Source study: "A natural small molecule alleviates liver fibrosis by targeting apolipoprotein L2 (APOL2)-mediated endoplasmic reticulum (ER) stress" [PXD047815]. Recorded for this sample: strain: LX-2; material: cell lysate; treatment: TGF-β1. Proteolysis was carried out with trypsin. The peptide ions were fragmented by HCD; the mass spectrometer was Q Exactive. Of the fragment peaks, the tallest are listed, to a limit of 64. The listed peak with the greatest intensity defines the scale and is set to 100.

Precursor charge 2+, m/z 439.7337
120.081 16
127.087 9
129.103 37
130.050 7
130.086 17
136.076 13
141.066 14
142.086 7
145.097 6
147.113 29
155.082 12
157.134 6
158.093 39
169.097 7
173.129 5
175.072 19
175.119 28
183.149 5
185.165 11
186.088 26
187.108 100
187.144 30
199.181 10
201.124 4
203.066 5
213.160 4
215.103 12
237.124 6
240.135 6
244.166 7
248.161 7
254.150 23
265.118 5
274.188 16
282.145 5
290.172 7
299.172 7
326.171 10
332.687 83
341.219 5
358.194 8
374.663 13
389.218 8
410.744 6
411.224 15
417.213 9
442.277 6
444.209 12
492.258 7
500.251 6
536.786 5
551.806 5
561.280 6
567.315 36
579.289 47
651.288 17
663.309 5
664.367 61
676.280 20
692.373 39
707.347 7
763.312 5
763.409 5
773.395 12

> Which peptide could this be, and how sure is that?
DVPGVYTK
Confidence in the match: 0.95

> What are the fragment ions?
[(129.103, "y1-H2O"), (130.086, "y1-NH3"), (136.076, "imm Y"), (147.113, "y1"), (187.108, "a2"), (215.103, "b2"), (248.161, "y2"), (254.150, "int(VPG)"), (332.687, "y6^2+"), (411.224, "y3"), (417.213, "int(PGVY)"), (567.315, "y5"), (664.367, "y6")]

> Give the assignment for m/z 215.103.
m/z 215.103 is labelled b2, which refers to the first 2 residues (DV), charge 1+.